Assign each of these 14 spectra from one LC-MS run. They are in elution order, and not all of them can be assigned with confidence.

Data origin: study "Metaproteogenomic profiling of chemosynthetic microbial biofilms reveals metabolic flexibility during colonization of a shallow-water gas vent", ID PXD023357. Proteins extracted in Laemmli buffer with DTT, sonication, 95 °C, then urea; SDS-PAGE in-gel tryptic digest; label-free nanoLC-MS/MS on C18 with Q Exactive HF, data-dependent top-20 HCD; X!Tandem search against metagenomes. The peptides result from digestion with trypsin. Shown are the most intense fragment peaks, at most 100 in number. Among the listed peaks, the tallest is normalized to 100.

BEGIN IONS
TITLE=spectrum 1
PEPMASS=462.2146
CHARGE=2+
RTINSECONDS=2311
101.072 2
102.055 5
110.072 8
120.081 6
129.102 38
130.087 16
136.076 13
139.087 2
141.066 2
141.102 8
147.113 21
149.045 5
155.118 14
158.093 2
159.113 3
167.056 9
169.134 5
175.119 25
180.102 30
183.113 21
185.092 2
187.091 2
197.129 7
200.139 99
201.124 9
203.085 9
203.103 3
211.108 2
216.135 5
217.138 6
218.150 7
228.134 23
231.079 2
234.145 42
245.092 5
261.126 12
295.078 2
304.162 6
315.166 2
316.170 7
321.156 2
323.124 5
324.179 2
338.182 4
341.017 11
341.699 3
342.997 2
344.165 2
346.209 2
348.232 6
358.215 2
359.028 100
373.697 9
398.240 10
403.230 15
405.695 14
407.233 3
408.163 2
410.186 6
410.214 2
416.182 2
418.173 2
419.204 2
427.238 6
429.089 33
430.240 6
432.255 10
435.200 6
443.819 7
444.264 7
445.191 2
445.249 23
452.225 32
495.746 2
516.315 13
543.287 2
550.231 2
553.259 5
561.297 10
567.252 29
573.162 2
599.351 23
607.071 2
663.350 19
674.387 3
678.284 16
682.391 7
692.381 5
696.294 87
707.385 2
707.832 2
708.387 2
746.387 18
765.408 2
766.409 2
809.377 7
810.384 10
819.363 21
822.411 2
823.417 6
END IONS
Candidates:
1) NIEDNYR (prob. 95%)
Precursor error: +0.2 ppm
Explained intensity: 32%
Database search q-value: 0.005
Neutral mass: 922.415 Da
Marked peaks: 102.06: Imm-E; 136.08: Imm-Y; 158.09: y1-NH3; 175.12: y1; 200.14: a2; 211.11: b2-NH3; 228.13: b2; 321.16: y2-NH3; 338.18: y2; 435.20: y3-NH3; 452.23: y3; 550.23: y4-NH3; 567.25: y4; 678.28: y5-H2O; 696.29: y5; 809.38: y6

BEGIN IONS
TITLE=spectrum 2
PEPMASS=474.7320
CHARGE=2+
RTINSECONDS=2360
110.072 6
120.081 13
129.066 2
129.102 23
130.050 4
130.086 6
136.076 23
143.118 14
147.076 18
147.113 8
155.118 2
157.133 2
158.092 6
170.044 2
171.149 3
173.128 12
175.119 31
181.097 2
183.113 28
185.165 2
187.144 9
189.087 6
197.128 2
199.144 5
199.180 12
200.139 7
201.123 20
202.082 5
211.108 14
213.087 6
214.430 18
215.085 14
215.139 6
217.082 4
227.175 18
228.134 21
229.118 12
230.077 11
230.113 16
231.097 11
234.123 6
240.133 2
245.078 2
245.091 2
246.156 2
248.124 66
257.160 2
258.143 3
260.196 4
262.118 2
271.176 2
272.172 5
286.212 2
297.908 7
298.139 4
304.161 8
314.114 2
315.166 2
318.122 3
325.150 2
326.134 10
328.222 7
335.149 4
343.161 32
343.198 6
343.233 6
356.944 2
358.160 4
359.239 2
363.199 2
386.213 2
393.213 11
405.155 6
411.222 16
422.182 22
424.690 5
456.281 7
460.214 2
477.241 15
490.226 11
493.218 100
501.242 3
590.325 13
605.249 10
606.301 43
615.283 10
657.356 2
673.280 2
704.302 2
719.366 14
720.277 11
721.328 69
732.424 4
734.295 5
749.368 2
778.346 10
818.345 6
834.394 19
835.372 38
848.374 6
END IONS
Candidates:
1) LNDIASC(+57.02)R (prob. 98%)
Precursor error: -0.0 ppm
Explained intensity: 38%
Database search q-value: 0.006
Neutral mass: 947.449 Da
Marked peaks: 158.09: y1-NH3; 175.12: y1; 200.14: a2; 211.11: b2-NH3; 228.13: b2; 315.17: a3; 318.12: y2-NH3; 325.15: b3-H2O; 326.13: b3-NH3; 335.15: y2; 343.16: b3; 405.16: y3-NH3; 422.18: y3; 493.22: y4; 606.30: y5; 704.30: y6-NH3; 721.33: y6; 818.35: y7-NH3; 835.37: y7

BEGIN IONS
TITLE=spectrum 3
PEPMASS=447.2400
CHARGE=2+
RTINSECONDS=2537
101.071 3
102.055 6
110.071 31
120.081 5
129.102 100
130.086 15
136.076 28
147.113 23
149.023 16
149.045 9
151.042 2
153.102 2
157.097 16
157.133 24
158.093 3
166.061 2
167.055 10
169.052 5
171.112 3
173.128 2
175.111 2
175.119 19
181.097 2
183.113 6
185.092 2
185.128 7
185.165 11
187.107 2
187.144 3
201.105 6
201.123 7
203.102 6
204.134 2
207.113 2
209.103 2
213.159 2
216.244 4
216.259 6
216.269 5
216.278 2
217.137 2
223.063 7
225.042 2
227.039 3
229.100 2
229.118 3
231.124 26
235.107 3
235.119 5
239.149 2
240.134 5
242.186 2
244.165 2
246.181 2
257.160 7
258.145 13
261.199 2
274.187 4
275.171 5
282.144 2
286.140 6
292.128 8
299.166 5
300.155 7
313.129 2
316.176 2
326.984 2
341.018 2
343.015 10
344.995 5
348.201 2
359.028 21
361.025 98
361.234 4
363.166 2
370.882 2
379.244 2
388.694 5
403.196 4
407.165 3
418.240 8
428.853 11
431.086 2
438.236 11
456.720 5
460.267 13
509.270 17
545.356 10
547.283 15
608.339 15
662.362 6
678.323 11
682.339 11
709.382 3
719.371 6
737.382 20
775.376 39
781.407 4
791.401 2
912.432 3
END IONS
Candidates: no confident match
Neutral mass: 892.465 Da

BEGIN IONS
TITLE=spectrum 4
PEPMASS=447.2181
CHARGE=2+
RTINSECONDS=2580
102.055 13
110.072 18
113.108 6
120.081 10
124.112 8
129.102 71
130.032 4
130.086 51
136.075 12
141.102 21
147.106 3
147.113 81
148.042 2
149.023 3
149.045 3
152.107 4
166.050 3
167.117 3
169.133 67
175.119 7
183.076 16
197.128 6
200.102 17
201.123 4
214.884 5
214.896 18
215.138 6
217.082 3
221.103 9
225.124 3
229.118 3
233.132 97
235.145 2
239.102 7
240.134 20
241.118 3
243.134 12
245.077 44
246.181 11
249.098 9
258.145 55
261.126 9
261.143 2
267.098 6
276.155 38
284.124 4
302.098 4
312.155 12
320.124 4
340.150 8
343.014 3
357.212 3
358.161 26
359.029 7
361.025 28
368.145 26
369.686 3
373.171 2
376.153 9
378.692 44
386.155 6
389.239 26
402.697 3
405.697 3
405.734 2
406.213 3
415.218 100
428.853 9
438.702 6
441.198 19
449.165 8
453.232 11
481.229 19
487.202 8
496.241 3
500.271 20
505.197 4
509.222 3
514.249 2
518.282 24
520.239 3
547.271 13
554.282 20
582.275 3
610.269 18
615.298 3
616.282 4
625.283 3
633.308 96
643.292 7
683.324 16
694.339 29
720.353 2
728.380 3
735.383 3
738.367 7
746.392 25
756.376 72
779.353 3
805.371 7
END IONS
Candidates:
1) M(+15.99)LDEIEK (prob. 45%)
2) M(+15.99)LDELEK (prob. 45%)
The I/L forms fit the peaks equally well.
Neutral mass: 892.422 Da
Marked peaks (top candidate): 102.06: Imm-E; 129.10: y1-H2O; 130.09: y1-NH3; 147.11: y1; 197.13: b2-CH4SO; 233.13: a2; 258.15: y2-H2O; 261.13: b2; 276.16: y2; 312.16: b3-CH4SO; 340.15: int. LDE-H2O; 358.16: int. LDE; 376.15: b3; 389.24: y3; 415.22: prec-CH4SO^2+; 438.70: prec-NH3^2+; 441.20: b4-CH4SO; 487.20: int. DEIE; 500.27: y4-H2O; 505.20: b4; 518.28: y4; 554.28: b5-CH4SO; 615.30: y5-H2O; 616.28: y5-NH3; 633.31: y5; 683.32: b6-CH4SO; 728.38: y6-H2O; 746.39: y6

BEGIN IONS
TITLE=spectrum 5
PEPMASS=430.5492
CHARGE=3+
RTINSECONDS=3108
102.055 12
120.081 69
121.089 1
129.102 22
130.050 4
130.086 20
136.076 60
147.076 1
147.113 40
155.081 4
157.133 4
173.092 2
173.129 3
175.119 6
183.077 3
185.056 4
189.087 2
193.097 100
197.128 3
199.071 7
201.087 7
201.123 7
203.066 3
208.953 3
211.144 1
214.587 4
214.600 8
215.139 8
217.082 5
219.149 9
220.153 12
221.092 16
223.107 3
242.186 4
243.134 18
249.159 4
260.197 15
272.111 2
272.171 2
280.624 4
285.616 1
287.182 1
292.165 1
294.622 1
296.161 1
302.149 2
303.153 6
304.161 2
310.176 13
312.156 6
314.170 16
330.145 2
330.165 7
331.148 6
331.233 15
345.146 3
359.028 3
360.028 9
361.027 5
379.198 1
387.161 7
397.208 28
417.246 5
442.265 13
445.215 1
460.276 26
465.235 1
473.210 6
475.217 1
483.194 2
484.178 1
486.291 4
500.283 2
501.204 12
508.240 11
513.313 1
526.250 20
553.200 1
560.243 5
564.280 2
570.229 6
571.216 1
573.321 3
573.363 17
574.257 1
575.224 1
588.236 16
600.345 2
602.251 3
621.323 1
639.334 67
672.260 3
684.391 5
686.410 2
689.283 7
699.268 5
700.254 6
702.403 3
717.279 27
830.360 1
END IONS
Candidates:
1) DDRNSEIEALK (prob. 99%)
Precursor error: -0.1 ppm
Explained intensity: 36%
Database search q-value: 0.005
Neutral mass: 1288.626 Da
Marked peaks: 102.06: Imm-E; 129.10: y1-H2O; 130.09: y1-NH3; 147.11: y1; 203.07: a2; 242.19: y2-H2O; 260.20: y2; 285.62: b5-H2O^2+; 287.18: y5^2+; 294.62: b5^2+; 296.16: int. IEA-H2O; 312.16: int. SEI-H2O; 314.17: int. IEA; 330.17: int. SEI; 331.23: y3; 387.16: b3; 442.27: y4-H2O; 460.28: y4; 473.21: a4; 483.19: b4-H2O; 484.18: b4-NH3; 501.20: b4; 560.24: a5; 570.23: b5-H2O; 571.22: b5-NH3; 573.36: y5; 588.24: b5; 684.39: y6-H2O; 689.28: a6; 699.27: b6-H2O; 700.25: b6-NH3; 702.40: y6; 717.28: b6; 830.36: b7

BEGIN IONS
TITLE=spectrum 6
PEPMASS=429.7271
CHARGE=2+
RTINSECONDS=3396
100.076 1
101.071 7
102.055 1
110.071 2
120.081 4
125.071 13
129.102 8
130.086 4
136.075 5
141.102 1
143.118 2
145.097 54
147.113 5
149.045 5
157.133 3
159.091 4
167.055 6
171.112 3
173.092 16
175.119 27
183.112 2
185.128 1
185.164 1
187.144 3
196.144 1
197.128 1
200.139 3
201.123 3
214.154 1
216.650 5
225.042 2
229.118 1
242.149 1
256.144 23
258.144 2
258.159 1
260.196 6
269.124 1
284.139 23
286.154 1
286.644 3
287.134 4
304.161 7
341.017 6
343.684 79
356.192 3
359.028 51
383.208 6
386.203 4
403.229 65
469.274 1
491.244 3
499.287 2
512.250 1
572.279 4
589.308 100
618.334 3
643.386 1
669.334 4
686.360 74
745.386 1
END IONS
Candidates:
1) TAPWVER (prob. 85%)
Precursor error: +0.1 ppm
Explained intensity: 74%
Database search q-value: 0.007
Neutral mass: 857.440 Da
Marked peaks: 102.06: Imm-E; 145.10: a2; 159.09: Imm-W; 173.09: b2; 175.12: y1; 201.12: int. VE-CO; 229.12: int. VE; 242.15: a3; 256.14: int. PW-CO; 284.14: int. PW; 286.15: y2-H2O; 286.64: y4-NH3^2+; 287.13: y2-NH3; 304.16: y2; 343.68: y5^2+; 383.21: int. PWV; 386.20: y3-NH3; 403.23: y3; 512.25: int. PWVE; 572.28: y4-NH3; 589.31: y4; 669.33: y5-NH3; 686.36: y5

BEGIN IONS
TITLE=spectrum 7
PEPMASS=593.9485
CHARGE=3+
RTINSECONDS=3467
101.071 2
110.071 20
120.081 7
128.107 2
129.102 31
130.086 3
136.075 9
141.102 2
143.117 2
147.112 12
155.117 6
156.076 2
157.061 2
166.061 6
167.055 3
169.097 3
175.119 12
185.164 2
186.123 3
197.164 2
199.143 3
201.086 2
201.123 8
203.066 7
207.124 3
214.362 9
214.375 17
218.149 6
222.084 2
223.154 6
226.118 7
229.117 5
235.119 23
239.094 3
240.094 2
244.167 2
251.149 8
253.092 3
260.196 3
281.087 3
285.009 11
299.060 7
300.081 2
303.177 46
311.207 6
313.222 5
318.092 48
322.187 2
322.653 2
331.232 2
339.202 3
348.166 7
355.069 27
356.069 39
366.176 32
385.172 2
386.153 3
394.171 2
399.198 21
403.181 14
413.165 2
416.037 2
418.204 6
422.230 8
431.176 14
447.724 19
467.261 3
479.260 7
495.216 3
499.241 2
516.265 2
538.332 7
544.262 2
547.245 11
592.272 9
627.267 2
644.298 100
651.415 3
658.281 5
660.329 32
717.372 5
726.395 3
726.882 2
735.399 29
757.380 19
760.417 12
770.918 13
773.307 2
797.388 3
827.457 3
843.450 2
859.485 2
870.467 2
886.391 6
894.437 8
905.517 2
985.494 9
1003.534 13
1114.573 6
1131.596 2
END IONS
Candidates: no peptide assigned
Neutral mass: 1778.824 Da

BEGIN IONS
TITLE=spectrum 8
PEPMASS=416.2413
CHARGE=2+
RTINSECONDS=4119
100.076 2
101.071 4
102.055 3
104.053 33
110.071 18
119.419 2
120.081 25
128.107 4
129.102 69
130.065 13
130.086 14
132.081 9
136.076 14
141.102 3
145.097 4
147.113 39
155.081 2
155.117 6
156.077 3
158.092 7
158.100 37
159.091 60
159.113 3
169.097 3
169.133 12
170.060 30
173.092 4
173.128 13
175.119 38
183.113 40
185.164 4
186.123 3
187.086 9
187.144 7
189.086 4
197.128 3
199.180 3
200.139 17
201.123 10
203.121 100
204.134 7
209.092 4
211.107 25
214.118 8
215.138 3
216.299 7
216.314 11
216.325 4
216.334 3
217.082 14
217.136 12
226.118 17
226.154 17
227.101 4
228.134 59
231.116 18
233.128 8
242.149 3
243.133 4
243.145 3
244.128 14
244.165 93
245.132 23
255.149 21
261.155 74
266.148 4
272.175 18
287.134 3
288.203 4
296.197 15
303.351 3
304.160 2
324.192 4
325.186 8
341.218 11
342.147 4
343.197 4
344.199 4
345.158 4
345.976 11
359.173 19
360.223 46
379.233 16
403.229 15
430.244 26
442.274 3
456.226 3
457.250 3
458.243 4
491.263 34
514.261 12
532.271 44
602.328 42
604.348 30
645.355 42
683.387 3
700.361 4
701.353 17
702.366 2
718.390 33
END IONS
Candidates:
1) LNLMVNK (prob. 95%)
Precursor error: -0.4 ppm
Explained intensity: 33%
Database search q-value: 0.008
Neutral mass: 830.468 Da
Marked peaks: 104.05: Imm-M; 129.10: y1-H2O; 130.09: y1-NH3; 147.11: y1; 200.14: a2; 211.11: b2-NH3; 228.13: b2; 243.15: y2-H2O; 244.13: y2-NH3; 261.16: y2; 324.19: b3-NH3; 341.22: b3; 343.20: y3-NH3; 344.20: int. LMV; 345.16: int. MVN; 359.17: int. NLM; 360.22: y3; 458.24: int. NLMV; 491.26: y4; 604.35: y5; 718.39: y6

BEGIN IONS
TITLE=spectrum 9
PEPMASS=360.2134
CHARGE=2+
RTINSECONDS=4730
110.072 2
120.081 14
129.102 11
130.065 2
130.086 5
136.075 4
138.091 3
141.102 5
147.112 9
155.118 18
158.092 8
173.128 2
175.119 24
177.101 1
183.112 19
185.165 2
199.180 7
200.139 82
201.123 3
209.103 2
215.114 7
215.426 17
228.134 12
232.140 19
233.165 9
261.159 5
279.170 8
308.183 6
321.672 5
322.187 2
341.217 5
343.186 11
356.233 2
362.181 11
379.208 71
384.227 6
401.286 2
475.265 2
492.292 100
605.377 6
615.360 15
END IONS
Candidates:
1) GGLLFGR (prob. 90%)
Precursor error: -0.5 ppm
Explained intensity: 69%
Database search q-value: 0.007
Neutral mass: 718.412 Da
Marked peaks: 120.08: Imm-F; 158.09: y1-NH3; 175.12: y1; 200.14: a3; 215.11: y2-NH3; 228.13: b3; 232.14: y2; 233.17: int. LF-CO; 261.16: int. LF; 341.22: b4; 362.18: y3-NH3; 379.21: y3; 475.27: y4-NH3; 492.29: y4; 605.38: y5

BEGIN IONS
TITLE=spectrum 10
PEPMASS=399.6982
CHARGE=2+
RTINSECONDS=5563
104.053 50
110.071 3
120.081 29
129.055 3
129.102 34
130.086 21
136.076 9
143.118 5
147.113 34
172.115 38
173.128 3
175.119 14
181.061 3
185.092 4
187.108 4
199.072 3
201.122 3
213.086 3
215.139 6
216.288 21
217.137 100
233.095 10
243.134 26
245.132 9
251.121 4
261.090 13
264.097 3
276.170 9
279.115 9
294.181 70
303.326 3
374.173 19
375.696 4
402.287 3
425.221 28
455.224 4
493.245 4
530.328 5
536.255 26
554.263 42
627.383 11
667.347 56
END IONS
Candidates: no peptide assigned
Neutral mass: 797.382 Da

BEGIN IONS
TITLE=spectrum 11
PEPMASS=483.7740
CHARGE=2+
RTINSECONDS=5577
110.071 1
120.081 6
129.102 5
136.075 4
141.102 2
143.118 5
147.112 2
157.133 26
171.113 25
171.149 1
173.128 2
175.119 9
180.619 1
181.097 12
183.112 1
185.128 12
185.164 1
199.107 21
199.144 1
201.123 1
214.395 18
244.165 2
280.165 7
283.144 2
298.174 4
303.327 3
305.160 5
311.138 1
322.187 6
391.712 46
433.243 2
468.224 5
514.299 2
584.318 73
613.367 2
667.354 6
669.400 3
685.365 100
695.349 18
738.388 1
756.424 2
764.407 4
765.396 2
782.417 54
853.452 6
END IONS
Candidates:
1) LAPTVYFR (prob. 95%)
Precursor error: -0.0 ppm
Explained intensity: 86%
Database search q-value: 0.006
Neutral mass: 965.533 Da
Marked peaks: 120.08: Imm-F; 136.08: Imm-Y; 157.13: a2; 171.11: int. PT-CO; 173.13: int. TV-CO; 175.12: y1; 181.10: int. PT-H2O; 183.11: int. TV-H2O; 185.13: b2; 199.11: int. PT; 201.12: int. TV; 280.17: int. PTV-H2O; 283.14: int. YF-CO; 298.17: int. PTV; 305.16: y2-NH3; 311.14: int. YF; 322.19: y2; 391.71: y6^2+; 468.22: y3-NH3; 584.32: y4; 667.35: y5-H2O; 685.37: y5; 764.41: y6-H2O; 765.40: y6-NH3; 782.42: y6; 853.45: y7

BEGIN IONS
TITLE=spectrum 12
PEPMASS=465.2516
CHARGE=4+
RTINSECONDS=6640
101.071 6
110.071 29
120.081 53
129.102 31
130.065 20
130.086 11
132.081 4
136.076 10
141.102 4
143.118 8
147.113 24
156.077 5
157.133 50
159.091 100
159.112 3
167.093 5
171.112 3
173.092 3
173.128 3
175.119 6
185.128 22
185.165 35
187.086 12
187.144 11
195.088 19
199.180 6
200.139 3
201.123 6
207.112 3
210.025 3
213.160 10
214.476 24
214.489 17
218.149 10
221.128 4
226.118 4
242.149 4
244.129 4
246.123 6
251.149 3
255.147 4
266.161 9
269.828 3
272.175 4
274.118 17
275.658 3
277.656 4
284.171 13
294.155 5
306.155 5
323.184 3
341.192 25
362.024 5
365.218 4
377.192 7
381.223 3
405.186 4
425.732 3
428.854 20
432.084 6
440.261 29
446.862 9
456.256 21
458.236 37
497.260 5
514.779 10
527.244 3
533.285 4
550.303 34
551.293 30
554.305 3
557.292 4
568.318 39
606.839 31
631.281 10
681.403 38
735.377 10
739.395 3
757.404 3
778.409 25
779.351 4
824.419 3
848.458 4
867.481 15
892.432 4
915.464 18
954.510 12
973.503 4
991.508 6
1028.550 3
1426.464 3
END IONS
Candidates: none found
Neutral mass: 1856.977 Da

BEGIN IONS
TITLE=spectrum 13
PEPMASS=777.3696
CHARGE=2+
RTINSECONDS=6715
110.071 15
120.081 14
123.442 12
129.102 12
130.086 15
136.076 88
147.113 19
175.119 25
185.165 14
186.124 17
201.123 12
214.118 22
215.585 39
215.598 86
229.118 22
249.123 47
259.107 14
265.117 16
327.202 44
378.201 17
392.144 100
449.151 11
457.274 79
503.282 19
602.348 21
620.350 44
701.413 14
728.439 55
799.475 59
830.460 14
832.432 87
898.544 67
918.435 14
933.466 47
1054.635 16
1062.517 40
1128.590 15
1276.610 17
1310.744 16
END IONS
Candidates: unassigned
Neutral mass: 1552.725 Da

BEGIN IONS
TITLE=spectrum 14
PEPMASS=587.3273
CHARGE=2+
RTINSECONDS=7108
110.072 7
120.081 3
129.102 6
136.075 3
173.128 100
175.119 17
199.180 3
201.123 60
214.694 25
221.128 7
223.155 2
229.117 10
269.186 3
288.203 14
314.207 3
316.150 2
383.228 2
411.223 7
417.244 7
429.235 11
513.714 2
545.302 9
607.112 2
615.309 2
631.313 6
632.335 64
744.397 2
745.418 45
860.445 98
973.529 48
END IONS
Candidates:
1) SLVEISQEIR (prob. 99%)
Precursor error: -0.0 ppm
Explained intensity: 69%
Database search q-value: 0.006
Neutral mass: 1172.640 Da
Marked peaks: 173.13: a2; 175.12: y1; 201.12: b2; 229.12: int. VE; 288.20: y2; 411.22: b4-H2O; 417.24: y3; 429.24: b4; 545.30: y4; 615.31: y5-NH3; 632.34: y5; 745.42: y6; 973.53: y8